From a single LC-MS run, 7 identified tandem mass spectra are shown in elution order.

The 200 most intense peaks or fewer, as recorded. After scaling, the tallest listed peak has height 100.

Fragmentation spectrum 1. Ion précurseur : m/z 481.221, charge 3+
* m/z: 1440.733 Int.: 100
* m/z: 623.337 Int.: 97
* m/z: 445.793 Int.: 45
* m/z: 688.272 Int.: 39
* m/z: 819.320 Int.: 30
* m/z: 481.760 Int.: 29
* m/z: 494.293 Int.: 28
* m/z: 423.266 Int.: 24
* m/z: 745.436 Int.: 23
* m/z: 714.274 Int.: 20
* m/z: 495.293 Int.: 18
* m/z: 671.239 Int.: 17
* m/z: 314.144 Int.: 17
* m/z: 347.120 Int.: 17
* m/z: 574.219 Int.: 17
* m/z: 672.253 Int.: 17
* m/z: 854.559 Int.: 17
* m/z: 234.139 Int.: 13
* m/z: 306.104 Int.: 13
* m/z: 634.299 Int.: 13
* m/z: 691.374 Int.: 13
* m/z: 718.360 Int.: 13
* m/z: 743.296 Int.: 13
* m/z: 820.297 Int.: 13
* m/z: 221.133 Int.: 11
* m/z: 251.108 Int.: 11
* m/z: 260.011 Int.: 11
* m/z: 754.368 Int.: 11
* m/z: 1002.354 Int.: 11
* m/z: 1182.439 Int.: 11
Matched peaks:
y3: 423.266
y4: 494.293
y5: 623.337
y6: 754.368
b5: 574.219
b6: 688.272
b7: 819.320
b10: 1182.439
b6-NH3: 671.239
b9-NH3: 1002.354
y4 iso1: 495.293
Putative peptide: YGHSENMEAYLK 0.99

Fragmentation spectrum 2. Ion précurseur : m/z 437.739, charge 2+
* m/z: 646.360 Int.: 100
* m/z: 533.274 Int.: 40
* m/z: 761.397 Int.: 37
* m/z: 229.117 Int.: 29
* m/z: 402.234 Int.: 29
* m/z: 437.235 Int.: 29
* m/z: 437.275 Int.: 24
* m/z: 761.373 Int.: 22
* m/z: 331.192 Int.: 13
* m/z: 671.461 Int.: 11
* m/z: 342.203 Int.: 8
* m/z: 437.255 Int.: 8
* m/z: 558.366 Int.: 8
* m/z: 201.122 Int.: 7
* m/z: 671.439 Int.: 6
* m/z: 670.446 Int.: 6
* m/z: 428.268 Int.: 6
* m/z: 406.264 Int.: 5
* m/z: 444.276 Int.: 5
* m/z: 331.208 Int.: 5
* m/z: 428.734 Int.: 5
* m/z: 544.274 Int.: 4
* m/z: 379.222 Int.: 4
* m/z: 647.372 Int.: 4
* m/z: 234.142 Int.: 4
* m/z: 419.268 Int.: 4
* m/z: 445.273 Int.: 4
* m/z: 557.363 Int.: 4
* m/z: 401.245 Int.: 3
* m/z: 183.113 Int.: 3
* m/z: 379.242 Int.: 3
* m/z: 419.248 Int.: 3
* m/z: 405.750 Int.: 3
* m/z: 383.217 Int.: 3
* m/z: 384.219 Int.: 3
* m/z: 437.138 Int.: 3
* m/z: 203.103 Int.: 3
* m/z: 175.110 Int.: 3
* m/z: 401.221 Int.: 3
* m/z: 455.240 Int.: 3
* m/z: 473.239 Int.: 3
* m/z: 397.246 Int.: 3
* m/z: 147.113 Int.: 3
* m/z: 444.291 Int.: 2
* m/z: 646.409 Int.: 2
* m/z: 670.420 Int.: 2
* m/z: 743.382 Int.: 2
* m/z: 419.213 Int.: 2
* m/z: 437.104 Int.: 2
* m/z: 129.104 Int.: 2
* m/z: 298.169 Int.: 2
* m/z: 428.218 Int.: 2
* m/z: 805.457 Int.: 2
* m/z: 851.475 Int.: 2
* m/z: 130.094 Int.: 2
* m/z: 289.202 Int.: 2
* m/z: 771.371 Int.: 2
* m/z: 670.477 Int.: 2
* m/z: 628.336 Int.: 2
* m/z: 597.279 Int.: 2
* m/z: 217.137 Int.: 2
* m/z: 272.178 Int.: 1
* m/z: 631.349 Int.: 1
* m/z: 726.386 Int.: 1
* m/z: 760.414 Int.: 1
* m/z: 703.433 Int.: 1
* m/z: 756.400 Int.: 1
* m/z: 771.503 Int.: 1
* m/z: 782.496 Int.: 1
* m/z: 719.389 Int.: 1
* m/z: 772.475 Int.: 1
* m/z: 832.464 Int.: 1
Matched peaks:
y1: 147.113
y2: 234.142
y3: 331.192
y4: 402.234
y5: 533.274
y6: 646.360
y7: 761.397
b2: 229.117
b3: 342.203
b4: 473.239
b5: 544.274
y6-H2O: 628.336
y7-H2O: 743.382
b4-H2O: 455.240
a2: 201.122
precursor-H2O(2+): 428.734
Putative peptide: LDLMAPSK 0.99

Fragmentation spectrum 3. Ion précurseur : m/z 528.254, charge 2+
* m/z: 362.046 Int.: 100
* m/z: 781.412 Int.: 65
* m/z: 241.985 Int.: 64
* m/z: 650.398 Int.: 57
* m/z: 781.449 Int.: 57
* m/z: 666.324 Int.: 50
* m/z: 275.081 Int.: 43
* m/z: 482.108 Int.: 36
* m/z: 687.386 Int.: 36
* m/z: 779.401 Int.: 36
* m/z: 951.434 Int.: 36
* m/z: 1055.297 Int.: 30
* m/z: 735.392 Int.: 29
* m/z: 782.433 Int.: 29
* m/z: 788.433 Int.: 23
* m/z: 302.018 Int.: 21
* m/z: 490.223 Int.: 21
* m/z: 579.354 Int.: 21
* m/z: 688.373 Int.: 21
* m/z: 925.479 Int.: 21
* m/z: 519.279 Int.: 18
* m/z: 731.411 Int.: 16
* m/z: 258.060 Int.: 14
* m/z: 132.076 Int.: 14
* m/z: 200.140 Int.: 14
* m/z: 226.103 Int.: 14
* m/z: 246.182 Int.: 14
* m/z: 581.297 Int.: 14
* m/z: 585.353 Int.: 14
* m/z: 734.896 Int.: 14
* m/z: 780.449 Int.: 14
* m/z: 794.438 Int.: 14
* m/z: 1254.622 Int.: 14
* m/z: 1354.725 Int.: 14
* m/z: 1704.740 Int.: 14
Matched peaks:
y2: 246.182
y5: 579.354
y6: 650.398
b2: 275.081
Putative peptide: NC[+57.0215]MASVFVK 0.90

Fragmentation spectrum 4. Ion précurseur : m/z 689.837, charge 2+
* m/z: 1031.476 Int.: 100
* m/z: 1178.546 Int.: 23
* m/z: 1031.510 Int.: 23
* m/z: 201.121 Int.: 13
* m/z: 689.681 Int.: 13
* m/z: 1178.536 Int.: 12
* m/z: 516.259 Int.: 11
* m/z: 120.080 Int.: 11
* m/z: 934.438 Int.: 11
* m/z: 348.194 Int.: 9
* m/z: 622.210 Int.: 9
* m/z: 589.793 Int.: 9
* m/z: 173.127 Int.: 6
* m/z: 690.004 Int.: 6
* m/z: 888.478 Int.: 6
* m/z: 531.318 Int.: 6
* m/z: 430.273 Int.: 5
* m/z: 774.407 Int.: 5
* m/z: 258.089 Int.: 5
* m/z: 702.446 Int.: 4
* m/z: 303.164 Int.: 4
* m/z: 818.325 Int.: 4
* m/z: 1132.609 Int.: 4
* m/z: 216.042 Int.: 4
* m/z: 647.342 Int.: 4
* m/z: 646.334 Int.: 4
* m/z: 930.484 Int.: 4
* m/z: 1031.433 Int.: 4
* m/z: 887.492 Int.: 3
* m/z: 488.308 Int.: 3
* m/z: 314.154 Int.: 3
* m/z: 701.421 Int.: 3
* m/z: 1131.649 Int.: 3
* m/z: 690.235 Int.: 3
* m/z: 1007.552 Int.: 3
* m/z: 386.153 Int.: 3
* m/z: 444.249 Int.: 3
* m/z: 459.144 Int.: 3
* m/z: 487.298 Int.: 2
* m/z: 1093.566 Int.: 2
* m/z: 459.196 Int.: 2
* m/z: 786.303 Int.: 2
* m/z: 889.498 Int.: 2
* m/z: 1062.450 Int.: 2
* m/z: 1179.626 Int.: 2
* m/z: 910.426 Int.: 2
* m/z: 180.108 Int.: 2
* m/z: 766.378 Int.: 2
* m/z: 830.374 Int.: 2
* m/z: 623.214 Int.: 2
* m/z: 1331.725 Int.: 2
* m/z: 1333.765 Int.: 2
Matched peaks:
y4: 430.273
y5: 531.318
y6: 646.334
y7: 774.407
y8: 934.438
y9: 1031.476
y9(2+): 516.259
y10: 1178.546
y10(2+): 589.793
b2: 201.121
b3: 348.194
y8-NH3(2+): 459.196
a2: 173.127
internal PC[+57.0215]Q: 386.153
immonium F: 120.080
Putative peptide: SLFPC[+57.0215]QDTPSVK 0.99

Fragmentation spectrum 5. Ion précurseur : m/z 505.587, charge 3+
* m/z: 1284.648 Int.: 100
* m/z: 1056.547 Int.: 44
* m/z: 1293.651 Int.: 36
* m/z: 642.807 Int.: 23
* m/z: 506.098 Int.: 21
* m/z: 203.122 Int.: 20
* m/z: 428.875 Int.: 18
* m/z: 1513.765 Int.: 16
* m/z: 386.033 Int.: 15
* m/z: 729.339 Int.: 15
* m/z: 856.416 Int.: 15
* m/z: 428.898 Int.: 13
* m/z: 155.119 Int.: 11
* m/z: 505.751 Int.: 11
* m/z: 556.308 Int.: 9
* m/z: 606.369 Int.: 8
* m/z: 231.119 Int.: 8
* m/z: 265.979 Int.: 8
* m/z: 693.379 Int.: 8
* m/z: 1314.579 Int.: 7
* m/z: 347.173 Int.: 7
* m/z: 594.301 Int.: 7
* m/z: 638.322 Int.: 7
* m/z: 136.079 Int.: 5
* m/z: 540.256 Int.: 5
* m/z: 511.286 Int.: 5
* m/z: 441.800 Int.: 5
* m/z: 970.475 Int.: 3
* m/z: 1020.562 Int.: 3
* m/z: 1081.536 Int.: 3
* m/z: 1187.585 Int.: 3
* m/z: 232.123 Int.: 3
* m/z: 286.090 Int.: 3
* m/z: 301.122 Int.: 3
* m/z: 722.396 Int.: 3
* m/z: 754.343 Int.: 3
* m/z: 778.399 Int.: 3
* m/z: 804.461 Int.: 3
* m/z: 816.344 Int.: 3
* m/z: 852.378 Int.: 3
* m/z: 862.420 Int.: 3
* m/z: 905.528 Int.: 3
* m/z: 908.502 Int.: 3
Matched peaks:
y4: 556.308
y5: 693.379
y8: 1056.547
y9: 1187.585
y9(2+): 594.301
y10: 1284.648
b2: 231.119
a2: 203.122
immonium Y: 136.079
b2 iso1: 232.123
Putative peptide: VMPMSLYHHLMR 0.90

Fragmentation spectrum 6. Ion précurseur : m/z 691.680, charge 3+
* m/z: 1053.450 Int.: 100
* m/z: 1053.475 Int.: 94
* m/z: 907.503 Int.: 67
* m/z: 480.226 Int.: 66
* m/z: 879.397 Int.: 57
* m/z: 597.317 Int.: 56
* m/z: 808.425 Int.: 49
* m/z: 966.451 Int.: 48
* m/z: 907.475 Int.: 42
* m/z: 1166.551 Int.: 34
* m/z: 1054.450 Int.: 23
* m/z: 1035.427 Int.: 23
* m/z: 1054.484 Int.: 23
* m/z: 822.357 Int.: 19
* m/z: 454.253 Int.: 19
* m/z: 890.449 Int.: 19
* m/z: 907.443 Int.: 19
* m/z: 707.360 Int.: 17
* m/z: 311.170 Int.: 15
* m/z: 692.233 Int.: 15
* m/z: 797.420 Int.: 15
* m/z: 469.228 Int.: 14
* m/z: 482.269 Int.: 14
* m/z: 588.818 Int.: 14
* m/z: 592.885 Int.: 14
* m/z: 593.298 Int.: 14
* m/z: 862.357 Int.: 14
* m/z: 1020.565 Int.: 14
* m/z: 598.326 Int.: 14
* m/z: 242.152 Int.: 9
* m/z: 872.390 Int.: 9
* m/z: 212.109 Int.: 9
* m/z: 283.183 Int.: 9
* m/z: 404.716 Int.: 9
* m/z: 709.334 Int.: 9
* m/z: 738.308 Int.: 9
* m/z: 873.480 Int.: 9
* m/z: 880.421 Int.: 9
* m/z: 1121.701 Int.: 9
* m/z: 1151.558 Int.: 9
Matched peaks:
y4: 480.226
y5: 593.298
y6: 707.360
y8: 879.397
y9: 966.451
y10: 1053.475
y11: 1166.551
b5: 597.317
b7: 808.425
b7(2+): 404.716
b8: 907.475
b8(2+): 454.253
b9: 1020.565
b15(2+): 797.420
y8-NH3: 862.357
b8-NH3: 890.449
b11-H2O(2+): 588.818
internal EEPL: 469.228
internal PNVISS: 598.326
y10 iso1: 1054.484
Putative peptide: KEEPLPNVISSGDNLSMSR 0.90

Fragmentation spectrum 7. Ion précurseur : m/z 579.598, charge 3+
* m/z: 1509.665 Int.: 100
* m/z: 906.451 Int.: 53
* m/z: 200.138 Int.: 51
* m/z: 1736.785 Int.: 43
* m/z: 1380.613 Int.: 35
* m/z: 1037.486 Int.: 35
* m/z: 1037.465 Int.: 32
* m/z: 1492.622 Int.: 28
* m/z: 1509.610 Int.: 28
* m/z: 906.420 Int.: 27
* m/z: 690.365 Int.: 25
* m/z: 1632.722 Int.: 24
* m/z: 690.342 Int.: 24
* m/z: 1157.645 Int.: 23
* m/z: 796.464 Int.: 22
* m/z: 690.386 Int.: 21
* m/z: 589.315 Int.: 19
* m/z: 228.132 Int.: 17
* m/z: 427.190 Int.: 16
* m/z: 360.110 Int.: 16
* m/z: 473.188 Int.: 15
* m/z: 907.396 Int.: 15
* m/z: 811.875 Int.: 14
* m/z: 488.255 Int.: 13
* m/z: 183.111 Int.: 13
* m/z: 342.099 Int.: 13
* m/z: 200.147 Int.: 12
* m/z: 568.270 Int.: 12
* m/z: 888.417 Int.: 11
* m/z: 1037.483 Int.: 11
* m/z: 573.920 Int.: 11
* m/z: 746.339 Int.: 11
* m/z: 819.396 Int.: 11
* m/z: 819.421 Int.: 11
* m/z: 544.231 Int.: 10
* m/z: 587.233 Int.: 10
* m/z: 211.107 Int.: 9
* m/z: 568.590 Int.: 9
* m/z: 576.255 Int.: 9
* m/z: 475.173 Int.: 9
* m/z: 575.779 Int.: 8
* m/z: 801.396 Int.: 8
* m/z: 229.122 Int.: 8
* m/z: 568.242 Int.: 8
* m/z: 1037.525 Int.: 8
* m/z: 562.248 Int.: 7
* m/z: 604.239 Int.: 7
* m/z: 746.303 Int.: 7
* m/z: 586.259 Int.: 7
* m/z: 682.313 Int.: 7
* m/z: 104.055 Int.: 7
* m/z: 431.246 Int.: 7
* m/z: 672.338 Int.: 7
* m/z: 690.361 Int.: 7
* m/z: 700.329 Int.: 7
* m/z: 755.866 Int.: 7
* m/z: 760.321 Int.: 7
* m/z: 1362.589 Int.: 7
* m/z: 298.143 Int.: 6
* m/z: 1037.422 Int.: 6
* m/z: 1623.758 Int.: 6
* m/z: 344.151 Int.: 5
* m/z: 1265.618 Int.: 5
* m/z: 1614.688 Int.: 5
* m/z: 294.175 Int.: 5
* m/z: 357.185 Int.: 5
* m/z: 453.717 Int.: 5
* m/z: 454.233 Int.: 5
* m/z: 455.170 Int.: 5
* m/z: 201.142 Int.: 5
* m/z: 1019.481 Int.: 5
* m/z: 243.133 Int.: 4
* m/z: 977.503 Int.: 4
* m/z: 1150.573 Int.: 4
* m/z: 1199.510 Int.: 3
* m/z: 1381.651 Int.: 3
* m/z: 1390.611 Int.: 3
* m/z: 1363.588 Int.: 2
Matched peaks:
y2: 294.175
y3: 431.246
y4: 488.255
y5: 589.315
y6: 690.361
y7: 819.396
y8: 906.420
y8(2+): 453.717
y9: 1037.465
y10: 1150.573
y10(2+): 575.779
y12: 1380.613
y13: 1509.665
y14(2+): 811.875
b2: 228.132
b5: 587.233
y6-H2O: 672.338
y7-H2O: 801.396
y8-H2O: 888.417
y9-H2O: 1019.481
y12-H2O: 1362.589
y13-NH3: 1492.622
y13-H2O(2+): 746.339
b2-NH3: 211.107
b4-NH3: 455.170
b6-H2O: 682.313
a2: 200.138
precursor-NH3(3+): 573.920
precursor: 1736.785
internal LE: 243.133
internal LEDD: 473.188
immonium M: 104.055
a2 iso1: 201.142
y12-H2O iso1: 1363.588
Putative peptide: NLEDDIMSETTGHFK 0.99

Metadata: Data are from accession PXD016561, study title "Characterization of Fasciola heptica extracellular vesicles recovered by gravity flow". Sample origin: Fasciola hepatica. Recorded for this sample: material: extracellular vesicles from excretory-secretory products; time: adult stage, 5 h culture; extract: gravity flow dialysis isolation. Digestion enzyme: trypsin.